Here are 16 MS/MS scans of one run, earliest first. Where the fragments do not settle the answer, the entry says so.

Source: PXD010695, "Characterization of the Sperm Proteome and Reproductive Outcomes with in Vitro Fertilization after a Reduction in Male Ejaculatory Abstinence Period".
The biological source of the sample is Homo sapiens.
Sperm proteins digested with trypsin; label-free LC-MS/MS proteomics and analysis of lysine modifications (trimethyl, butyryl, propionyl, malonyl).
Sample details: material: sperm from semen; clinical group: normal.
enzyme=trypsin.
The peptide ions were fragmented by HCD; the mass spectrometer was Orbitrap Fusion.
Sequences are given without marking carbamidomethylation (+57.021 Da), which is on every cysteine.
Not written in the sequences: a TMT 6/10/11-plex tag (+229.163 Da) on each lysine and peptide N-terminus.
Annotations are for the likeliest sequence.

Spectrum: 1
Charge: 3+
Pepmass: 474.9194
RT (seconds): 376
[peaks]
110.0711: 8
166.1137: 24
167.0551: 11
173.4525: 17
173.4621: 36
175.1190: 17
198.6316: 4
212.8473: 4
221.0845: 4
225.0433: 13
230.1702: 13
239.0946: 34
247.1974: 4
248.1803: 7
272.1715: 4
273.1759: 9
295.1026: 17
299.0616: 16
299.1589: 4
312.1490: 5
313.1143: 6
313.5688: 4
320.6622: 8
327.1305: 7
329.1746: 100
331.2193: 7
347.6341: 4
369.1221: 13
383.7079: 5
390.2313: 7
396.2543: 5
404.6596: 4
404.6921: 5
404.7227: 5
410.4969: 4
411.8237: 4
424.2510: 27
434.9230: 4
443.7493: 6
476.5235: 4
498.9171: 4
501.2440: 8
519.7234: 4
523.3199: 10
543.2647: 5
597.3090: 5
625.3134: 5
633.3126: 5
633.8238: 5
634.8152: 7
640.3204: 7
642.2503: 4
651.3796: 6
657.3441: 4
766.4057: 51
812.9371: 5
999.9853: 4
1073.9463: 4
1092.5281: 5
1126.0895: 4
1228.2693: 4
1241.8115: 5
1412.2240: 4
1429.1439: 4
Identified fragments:
175.1190 y1 +R
331.2193 y2 +R
166.1137 y2^2+
657.3441 y5 +PND
329.1746 y5^2+
424.2510 b2 +GH
523.3199 b3 +V
651.3796 b4 +Q
766.4057 b5 +D
383.7079 b5^2+
1092.5281 b8 +PND
543.2647 y4-NH3
640.3204 y5-NH3
320.6622 y5-NH3^2+
396.2543 a2
327.1305 DPN internal
110.0711 H immonium
230.1702 tag ion
Possible peptides: {"GHVQDPNDRR": 0.98}

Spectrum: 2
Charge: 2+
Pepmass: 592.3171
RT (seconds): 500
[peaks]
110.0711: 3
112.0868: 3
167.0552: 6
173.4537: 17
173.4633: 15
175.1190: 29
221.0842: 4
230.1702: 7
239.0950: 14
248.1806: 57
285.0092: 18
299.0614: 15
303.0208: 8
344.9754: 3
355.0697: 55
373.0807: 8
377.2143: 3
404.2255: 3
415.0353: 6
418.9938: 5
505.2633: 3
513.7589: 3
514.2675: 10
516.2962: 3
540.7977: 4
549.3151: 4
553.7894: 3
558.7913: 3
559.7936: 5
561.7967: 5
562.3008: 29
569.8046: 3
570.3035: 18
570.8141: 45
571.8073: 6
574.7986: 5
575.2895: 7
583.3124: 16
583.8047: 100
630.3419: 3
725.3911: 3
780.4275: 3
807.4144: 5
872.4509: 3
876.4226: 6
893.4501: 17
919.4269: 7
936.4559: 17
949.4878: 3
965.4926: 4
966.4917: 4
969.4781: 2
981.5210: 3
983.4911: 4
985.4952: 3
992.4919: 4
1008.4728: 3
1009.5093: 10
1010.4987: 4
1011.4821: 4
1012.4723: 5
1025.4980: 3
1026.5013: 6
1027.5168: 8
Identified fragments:
175.1190 y1 +R
377.2143 y3 +TT
807.4144 b4
1009.5093 b6 +TT
505.2633 b6^2+
992.4919 b6-NH3
981.5210 a6
583.3124 precursor-H2O^2+
583.8047 precursor-NH3^2+
112.0868 R-NH3 immonium
230.1702 tag ion
Possible peptides: {"YREETTR": 0.50}

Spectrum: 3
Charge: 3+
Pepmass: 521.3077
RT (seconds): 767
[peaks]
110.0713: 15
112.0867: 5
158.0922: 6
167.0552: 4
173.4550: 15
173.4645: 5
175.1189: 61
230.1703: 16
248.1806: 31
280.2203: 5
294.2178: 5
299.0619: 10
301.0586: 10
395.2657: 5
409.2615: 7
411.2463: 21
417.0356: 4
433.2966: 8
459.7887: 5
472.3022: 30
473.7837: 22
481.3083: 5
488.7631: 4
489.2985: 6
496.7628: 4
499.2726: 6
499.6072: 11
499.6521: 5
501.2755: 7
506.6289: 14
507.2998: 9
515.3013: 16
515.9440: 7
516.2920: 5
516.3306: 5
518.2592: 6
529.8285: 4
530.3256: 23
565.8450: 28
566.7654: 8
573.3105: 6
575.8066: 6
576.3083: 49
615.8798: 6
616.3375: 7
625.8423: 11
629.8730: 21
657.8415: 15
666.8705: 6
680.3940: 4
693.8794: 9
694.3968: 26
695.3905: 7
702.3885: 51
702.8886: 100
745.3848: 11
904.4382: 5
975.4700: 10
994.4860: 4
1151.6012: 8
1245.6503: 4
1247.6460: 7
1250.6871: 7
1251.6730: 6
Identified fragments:
175.1189 y1 +R
616.3375 y5
745.3848 y6 +E
975.4700 y8 +TE
294.2178 b1^2+ +K
409.2615 b3^2+ +TE
473.7837 b4^2+ +E
530.3256 b5^2+ +I
565.8450 b6^2+ +A
629.8730 b7^2+ +Q
694.3968 b8^2+ +E
158.0922 y1-NH3
515.3013 precursor-H2O^3+
112.0867 R-NH3 immonium
230.1703 tag ion
Possible peptides: {"KTEEIAQER": 0.90}

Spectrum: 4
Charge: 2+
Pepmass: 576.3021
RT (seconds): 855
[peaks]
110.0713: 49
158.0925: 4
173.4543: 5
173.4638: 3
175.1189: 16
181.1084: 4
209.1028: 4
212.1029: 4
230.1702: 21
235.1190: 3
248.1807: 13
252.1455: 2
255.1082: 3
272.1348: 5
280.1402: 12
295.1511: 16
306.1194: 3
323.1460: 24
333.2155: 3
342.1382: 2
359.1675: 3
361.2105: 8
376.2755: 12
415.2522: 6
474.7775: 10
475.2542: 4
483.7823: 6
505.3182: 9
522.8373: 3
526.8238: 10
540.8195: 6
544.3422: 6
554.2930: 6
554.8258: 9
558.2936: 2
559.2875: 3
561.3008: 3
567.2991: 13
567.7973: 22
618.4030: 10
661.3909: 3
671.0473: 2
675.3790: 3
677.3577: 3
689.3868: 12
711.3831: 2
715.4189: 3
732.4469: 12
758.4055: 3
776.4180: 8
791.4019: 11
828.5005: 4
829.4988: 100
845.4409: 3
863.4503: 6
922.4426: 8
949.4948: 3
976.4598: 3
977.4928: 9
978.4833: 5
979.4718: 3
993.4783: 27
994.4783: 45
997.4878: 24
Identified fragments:
175.1189 y1 +R
677.3577 y6
791.4019 y7 +N
361.2105 b1 +M
475.2542 b2 +N
689.3868 b4 +TL
776.4180 b5 +S
863.4503 b6 +S
977.4928 b7 +N
158.0925 y1-NH3
272.1348 y2-NH3
359.1675 y3-NH3
559.2875 y5-NH3
558.2936 b3-H2O
758.4055 b5-H2O
845.4409 b6-H2O
333.2155 a1
661.3909 a4
949.4948 a7
567.2991 precursor-H2O^2+
567.7973 precursor-NH3^2+
230.1702 tag ion
Possible peptides: {"MNTLSSNR": 0.90}

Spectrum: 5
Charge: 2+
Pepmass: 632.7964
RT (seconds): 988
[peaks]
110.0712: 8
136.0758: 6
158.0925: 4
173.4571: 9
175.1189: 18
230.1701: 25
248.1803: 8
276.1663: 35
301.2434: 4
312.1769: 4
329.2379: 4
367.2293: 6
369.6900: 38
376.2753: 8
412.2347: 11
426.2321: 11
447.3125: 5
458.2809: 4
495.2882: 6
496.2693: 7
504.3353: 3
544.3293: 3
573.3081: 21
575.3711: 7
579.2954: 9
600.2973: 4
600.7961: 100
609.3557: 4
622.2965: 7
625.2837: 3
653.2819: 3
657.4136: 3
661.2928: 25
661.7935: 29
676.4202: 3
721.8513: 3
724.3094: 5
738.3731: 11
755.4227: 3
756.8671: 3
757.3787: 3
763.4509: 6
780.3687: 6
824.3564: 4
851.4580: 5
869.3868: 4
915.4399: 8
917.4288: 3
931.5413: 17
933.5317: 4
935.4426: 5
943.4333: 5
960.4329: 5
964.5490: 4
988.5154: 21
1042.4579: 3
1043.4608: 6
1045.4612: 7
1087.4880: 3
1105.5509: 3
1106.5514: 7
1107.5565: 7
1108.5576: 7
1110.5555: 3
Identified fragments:
175.1189 y1 +R
579.2954 b3 +FSD
780.3687 b5 +SN
943.4333 b6 +Y
158.0925 y1-NH3
622.2965 y5-CH4SO
824.3564 y7-CH4SO
915.4399 a6
600.7961 precursor-CH4SO^2+
136.0758 Y immonium
230.1701 tag ion
Possible peptides: {"FSDSNYM[+15.9949]R": 0.90}
Likely also present: VTNLSEDTR (2+, m/z 632.34): y2 276.1663, b3 544.3293, b4 657.4136, y8 935.4426, b7 988.5154

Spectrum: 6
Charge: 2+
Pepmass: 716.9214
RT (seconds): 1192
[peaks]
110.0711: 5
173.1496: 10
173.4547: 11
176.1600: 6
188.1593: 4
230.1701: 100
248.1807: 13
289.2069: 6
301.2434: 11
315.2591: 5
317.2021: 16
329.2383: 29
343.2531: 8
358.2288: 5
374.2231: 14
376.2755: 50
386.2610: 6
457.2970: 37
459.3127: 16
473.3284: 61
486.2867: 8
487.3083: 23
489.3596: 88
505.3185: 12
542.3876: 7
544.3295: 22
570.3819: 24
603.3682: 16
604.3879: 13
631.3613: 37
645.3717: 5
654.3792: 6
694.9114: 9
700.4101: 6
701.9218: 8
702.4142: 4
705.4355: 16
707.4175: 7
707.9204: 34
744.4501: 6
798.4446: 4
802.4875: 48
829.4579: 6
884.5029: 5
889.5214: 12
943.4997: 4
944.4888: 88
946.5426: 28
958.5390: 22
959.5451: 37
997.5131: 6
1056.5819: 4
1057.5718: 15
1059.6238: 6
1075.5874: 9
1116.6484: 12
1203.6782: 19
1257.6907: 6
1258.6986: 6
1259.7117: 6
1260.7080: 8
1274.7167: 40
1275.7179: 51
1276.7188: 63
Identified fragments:
376.2755 y1 +K
489.3596 y2 +I
604.3879 y3 +D
705.4355 y4 +T
802.4875 y5 +P
889.5214 y6 +S
946.5426 y7 +G
1059.6238 y8 +L
1116.6484 y9 +G
317.2021 b1 +S
374.2231 b2 +G
487.3083 b3 +L
544.3295 b4 +G
631.3613 b5 +S
829.4579 b7 +PT
944.4888 b8 +D
1057.5718 b9 +I
289.2069 a1
459.3127 a3
603.3682 a5
707.9204 precursor-H2O^2+
230.1701 tag ion
Possible peptides: {"SGLGSPTDIK": 0.99}

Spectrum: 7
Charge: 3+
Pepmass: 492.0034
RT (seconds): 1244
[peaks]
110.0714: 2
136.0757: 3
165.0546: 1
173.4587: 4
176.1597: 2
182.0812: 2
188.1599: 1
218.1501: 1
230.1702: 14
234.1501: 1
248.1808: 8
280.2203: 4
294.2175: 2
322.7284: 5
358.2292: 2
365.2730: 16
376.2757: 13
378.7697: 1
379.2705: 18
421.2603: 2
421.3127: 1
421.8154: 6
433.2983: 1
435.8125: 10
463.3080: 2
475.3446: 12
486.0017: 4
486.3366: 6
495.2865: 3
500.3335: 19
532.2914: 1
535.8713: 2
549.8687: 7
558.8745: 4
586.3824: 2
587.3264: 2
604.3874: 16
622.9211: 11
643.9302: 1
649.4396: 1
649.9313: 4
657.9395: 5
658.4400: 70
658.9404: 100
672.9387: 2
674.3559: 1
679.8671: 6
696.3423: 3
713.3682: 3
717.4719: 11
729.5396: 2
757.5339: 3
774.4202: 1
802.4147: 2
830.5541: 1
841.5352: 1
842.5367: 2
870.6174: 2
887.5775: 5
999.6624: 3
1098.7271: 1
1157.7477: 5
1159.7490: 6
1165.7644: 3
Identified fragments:
376.2757 y1 +K
475.3446 y2 +V
604.3874 y3 +E
717.4719 y4 +I
830.5541 y5 +L
887.5775 y6 +G
294.2175 b1^2+ +K
322.7284 b2^2+ +G
757.5339 b3 +L
379.2705 b3^2+
870.6174 b4 +I
435.8125 b4^2+
999.6624 b5 +E
500.3335 b5^2+
1098.7271 b6 +V
549.8687 b6^2+
586.3824 y3-H2O
729.5396 a3
486.0017 precursor-H2O^3+
230.1702 tag ion
486.3366 precursor-H2O^3+ 13C
Possible peptides: {"KGLIEVK": 0.99}

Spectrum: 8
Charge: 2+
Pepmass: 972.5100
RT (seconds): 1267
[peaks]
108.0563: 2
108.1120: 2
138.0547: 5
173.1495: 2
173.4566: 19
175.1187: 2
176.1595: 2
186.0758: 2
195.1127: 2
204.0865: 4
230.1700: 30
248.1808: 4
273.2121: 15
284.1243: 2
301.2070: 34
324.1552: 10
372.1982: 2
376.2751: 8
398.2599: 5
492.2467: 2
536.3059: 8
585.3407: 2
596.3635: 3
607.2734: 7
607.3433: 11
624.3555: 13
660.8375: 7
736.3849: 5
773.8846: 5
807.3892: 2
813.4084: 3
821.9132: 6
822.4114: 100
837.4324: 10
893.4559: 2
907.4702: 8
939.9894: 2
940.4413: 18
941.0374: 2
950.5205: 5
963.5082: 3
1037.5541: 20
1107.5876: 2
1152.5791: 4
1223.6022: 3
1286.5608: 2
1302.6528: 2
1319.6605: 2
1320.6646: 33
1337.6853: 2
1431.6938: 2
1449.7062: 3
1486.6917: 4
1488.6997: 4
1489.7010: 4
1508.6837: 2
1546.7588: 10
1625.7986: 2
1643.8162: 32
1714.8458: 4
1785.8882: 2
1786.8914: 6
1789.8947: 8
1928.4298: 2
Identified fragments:
376.2751 y1 +K
536.3059 y2 +C
607.3433 y3 +A
736.3849 y4 +E
837.4324 y5 +T
950.5205 y6 +L
1037.5541 y7 +S
1152.5791 y8 +D
1223.6022 y9 +A
1320.6646 y10 +P
660.8375 y10^2+
1449.7062 y11 +E
1546.7588 y12 +P
773.8846 y12^2+
1643.8162 y13 +P
822.4114 y13^2+
301.2070 b1 +A
398.2599 b2 +P
624.3555 b4 +PE
907.4702 b7 +PAD
1107.5876 b9 +SL
1337.6853 b11 +TE
1302.6528 y10-H2O
1431.6938 y11-H2O
1625.7986 y13-H2O
813.4084 y13-H2O^2+
1319.6605 b11-H2O
273.2121 a1
596.3635 a4
963.5082 precursor-H2O^2+
195.1127 PP internal
284.1243 PAD internal
324.1552 PPE internal
492.2467 PPEPA internal
607.2734 PPEPAD internal
230.1700 tag ion
Possible peptides: {"APPEPADSLTEACK": 0.99}

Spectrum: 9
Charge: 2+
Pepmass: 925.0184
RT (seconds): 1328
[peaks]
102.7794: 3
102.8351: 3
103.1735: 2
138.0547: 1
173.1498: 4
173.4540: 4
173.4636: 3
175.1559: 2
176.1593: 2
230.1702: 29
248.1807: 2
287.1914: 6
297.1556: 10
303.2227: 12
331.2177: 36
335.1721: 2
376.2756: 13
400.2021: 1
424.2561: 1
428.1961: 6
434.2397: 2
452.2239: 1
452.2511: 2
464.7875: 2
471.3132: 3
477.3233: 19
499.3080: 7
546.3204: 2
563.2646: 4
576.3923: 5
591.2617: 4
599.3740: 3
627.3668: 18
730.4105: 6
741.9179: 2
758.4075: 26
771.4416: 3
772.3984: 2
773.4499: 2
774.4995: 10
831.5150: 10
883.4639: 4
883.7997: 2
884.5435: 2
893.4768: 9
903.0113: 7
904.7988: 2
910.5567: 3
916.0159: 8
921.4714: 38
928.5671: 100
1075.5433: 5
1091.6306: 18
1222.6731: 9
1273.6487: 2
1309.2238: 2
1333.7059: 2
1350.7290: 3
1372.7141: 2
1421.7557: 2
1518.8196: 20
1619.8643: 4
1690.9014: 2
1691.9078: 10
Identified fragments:
376.2756 y1 +K
477.3233 y2 +T
576.3923 y3 +V
774.4995 y5 +PT
831.5150 y6 +G
928.5671 y7 +P
464.7875 y7^2+
1091.6306 y8 +Y
546.3204 y8^2+
1222.6731 y9 +M
1350.7290 y10 +Q
1421.7557 y11 +A
1518.8196 y12 +P
331.2177 b1 +T
499.3080 b3 +PA
627.3668 b4 +Q
758.4075 b5 +M
921.4714 b6 +Y
1075.5433 b8 +PG
1273.6487 b10 +PT
1372.7141 b11 +V
910.5567 y7-H2O
1333.7059 y10-NH3
303.2227 a1
471.3132 a3
599.3740 a4
730.4105 a5
893.4768 a6
916.0159 precursor-H2O^2+
297.1556 PAQ internal
428.1961 PAQM internal
452.2511 PGPTV internal
591.2617 PAQMY internal
230.1702 tag ion
Possible peptides: {"TPAQMYPGPTVTK": 0.99}

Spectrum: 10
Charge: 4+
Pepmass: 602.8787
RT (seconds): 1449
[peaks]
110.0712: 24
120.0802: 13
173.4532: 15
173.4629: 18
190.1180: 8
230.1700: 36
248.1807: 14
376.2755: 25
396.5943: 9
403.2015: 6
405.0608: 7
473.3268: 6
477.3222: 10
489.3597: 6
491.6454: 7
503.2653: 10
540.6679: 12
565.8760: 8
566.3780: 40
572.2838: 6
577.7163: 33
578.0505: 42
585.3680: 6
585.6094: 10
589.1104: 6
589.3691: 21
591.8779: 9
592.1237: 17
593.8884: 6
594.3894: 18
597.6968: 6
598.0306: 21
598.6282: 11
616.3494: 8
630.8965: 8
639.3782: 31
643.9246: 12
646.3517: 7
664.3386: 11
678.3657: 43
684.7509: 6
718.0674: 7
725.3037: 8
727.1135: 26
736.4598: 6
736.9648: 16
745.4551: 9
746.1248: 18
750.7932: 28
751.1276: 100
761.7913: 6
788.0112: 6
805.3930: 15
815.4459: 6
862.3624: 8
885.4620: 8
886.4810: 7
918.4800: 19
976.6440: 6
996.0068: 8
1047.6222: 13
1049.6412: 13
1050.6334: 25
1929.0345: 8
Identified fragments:
376.2755 y1 +K
477.3222 y2 +T
566.3780 y6^2+
630.8965 y7^2+ +E
577.7163 y9^3+ +KL
678.3657 b4
639.3782 b7^2+ +KLE
230.1700 tag ion
578.0505 y9^3+ 13C
Possible peptides: {"GYLDKLEPSKITK": 0.90}

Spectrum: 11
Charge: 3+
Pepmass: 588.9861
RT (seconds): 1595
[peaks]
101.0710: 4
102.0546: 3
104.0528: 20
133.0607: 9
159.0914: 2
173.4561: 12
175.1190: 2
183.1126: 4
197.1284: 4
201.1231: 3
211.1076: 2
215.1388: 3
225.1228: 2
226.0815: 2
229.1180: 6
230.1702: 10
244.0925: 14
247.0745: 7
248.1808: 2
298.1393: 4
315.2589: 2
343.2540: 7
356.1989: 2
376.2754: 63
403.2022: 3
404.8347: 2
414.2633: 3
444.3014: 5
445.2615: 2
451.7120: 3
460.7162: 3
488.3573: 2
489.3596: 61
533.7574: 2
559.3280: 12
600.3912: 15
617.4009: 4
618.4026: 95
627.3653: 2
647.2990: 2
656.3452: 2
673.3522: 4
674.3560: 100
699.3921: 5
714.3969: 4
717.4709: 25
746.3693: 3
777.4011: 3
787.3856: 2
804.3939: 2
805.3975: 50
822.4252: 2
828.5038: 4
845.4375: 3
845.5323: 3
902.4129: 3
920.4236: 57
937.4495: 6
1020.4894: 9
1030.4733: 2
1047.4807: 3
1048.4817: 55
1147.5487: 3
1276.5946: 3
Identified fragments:
376.2754 y1 +K
489.3596 y2 +L
618.4026 y3 +E
717.4709 y4 +V
845.5323 y5 +Q
343.2540 b1 +I
444.3014 b2 +T
559.3280 b3 +D
674.3560 b4 +D
805.3975 b5 +M
920.4236 b6 +D
1048.4817 b7 +Q
1147.5487 b8 +V
1276.5946 b9 +E
600.3912 y3-H2O
828.5038 y5-NH3
414.2633 y5-H2O^2+
656.3452 b4-H2O
787.3856 b5-H2O
902.4129 b6-H2O
1030.4733 b7-H2O
315.2589 a1
777.4011 a5
1020.4894 a7
201.1231 VE-CO internal
211.1076 VE-H2O internal
229.1180 VE internal
244.0925 DQ internal
247.0745 DM internal
101.0710 Q immonium
102.0546 E immonium
104.0528 M immonium
230.1702 tag ion
Possible peptides: {"ITDDMDQVELK": 0.99}

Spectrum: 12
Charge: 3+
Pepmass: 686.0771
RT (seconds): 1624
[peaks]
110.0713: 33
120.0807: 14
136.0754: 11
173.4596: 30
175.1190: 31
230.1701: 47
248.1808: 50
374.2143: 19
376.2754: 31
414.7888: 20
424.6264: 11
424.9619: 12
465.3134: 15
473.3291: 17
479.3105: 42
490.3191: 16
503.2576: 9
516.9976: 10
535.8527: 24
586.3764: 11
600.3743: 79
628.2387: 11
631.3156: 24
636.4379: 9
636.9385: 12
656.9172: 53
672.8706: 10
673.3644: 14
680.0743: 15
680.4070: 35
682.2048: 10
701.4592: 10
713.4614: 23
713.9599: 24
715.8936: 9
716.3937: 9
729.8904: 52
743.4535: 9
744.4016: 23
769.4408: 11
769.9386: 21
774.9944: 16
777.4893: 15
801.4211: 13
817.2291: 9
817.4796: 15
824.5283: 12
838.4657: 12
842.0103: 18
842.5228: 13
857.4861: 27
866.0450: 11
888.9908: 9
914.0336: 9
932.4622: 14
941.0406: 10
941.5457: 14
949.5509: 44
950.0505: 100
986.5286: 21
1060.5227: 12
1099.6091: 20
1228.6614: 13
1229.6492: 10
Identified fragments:
175.1190 y1 +R
374.2143 y3 +AQ
503.2576 y4 +E
631.3156 y5 +Q
744.4016 y6 +L
857.4861 y7 +L
986.5286 y8 +E
1099.6091 y9 +L
1228.6614 y10 +E
414.7888 b3^2+ +KLQ
479.3105 b4^2+ +E
535.8527 b5^2+ +L
600.3743 b6^2+ +E
656.9172 b7^2+ +L
713.4614 b8^2+ +L
777.4893 b9^2+ +Q
842.0103 b10^2+ +E
680.0743 precursor-H2O^3+
680.4070 precursor-NH3^3+
230.1701 tag ion
713.9599 b8^2+ 13C
Possible peptides: {"KLQELELLQEAQR": 0.99}

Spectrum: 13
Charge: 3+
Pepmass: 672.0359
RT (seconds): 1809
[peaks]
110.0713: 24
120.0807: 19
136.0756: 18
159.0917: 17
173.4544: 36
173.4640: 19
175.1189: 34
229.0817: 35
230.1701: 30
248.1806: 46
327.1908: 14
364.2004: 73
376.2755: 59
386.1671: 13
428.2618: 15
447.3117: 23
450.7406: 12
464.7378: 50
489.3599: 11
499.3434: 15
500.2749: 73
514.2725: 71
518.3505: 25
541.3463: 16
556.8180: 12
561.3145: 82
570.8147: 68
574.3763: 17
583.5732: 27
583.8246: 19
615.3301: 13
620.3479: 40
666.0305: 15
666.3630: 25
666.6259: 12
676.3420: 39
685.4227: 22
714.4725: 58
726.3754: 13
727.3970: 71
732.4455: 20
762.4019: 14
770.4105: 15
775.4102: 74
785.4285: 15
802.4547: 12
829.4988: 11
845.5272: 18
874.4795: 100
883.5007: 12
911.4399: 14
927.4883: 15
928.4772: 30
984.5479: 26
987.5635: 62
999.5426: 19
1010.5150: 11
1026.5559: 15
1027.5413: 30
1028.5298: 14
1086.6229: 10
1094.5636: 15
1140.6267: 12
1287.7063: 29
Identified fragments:
175.1189 y1 +R
561.3145 y4 +WLS
676.3420 y5 +D
775.4102 y6 +V
874.4795 y7 +V
987.5635 y8 +I
1086.6229 y9 +V
1287.7063 y11 +SN
727.3970 b4
364.2004 b4^2+
928.4772 b6 +SN
464.7378 b6^2+
1027.5413 b7 +V
514.2725 b7^2+
1140.6267 b8 +I
570.8147 b8^2+
620.3479 b9^2+ +V
911.4399 b6-NH3
1010.5150 b7-NH3
999.5426 a7
666.0305 precursor-H2O^3+
666.3630 precursor-NH3^3+
159.0917 W immonium
230.1701 tag ion
Possible peptides: {"REPDSNVIVVDWLSR": 0.99}

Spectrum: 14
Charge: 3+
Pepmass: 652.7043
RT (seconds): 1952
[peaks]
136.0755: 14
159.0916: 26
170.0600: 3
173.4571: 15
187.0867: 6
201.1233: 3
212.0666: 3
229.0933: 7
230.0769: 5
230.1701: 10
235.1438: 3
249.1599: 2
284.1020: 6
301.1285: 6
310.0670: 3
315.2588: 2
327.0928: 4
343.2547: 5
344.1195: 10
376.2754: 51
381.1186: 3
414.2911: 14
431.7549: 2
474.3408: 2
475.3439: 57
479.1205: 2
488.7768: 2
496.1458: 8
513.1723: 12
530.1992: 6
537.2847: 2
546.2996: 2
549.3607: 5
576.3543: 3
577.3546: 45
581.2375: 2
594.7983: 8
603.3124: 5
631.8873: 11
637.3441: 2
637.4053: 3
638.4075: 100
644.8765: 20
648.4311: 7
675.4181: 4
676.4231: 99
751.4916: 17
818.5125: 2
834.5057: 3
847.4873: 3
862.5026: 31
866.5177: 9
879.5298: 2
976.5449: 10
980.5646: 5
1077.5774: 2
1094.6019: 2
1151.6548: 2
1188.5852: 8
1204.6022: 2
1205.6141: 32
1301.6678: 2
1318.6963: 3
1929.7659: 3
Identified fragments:
376.2754 y1 +K
475.3439 y2 +V
638.4075 y3 +Y
751.4916 y4 +I
866.5177 y5 +D
980.5646 y6 +N
1094.6019 y7 +N
343.2547 b1 +L
414.2911 b2 +A
577.3546 b3 +Y
676.4231 b4 +V
862.5026 b5 +W
976.5449 b6 +N
1205.6141 b8 +ND
1318.6963 b9 +I
1077.5774 y7-NH3
1188.5852 b8-NH3
1301.6678 b9-NH3
315.2588 a1
549.3607 a3
648.4311 a4
834.5057 a5
229.0933 NN internal
230.0769 ND internal
301.1285 WN internal
344.1195 NND internal
530.1992 WNND internal
136.0755 Y immonium
159.0916 W immonium
230.1701 tag ion
Possible peptides: {"LAYVWNNDIYVK": 0.99}

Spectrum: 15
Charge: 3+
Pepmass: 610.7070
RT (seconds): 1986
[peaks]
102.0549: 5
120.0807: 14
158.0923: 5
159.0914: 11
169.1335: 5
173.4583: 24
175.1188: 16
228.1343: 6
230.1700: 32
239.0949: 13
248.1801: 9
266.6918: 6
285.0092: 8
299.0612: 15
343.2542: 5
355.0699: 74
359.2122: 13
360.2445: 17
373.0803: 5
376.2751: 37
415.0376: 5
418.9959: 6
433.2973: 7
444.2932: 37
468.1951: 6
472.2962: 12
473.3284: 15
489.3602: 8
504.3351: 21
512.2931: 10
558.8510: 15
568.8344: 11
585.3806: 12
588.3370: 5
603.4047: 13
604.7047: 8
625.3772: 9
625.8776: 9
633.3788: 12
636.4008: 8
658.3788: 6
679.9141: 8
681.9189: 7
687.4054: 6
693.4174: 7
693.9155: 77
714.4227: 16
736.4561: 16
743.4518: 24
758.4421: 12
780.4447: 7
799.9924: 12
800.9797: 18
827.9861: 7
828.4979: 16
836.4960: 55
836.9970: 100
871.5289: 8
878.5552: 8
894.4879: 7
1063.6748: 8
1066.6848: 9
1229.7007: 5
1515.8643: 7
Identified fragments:
175.1188 y1 +R
444.2932 y4 +VIG
558.8510 y8^2+
679.9141 y10^2+ +IE
736.4561 y11^2+ +L
359.2122 b1 +E
472.2962 b2 +L
585.3806 b3 +I
714.4227 b4 +E
636.4008 b7^2+ +SIK
693.9155 b8^2+ +D
743.4518 b9^2+ +V
799.9924 b10^2+ +I
828.4979 b11^2+ +G
158.0923 y1-NH3
604.7047 precursor-H2O^3+
102.0549 E immonium
230.1700 tag ion
Possible peptides: {"ELIESIKDVIGR": 0.99}

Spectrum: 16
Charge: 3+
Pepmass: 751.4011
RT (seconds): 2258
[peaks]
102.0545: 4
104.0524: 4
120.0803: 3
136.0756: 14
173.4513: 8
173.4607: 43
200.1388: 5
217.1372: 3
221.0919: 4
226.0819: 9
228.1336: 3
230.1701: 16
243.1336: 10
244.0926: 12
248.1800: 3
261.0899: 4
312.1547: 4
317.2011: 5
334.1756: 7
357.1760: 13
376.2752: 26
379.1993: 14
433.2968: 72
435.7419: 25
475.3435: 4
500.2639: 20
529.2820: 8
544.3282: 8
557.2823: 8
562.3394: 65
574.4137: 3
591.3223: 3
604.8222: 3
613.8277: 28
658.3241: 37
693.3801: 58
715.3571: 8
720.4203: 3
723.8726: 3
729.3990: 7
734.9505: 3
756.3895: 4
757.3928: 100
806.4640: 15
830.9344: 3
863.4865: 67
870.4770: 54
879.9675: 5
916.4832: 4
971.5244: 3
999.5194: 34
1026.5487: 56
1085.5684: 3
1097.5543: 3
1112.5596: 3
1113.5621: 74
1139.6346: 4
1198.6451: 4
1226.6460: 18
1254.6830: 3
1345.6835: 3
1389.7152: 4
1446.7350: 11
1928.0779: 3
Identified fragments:
376.2752 y1 +K
433.2968 y2 +G
562.3394 y3 +E
693.3801 y4 +M
806.4640 y5 +L
863.4865 y6 +G
1026.5487 y7 +Y
1139.6346 y8 +I
317.2011 b1 +S
529.2820 b3 +PD
658.3241 b4 +E
757.3928 b5 +V
870.4770 b6 +L
999.5194 b7 +E
1113.5621 b8 +N
1226.6460 b9 +I
1389.7152 b10 +Y
1446.7350 b11 +G
544.3282 y3-H2O
729.3990 a5
971.5244 a7
1085.5684 a8
1198.6451 a9
200.1388 NI-CO internal
221.0919 YG internal
226.0819 EN-H2O internal
228.1336 NI internal
243.1336 LE internal
244.0926 EN internal
261.0899 ME internal
334.1756 IYG internal
357.1760 LEN internal
102.0545 E immonium
104.0524 M immonium
136.0756 Y immonium
230.1701 tag ion
Possible peptides: {"SPDEVLENIYGLMEGK": 0.99}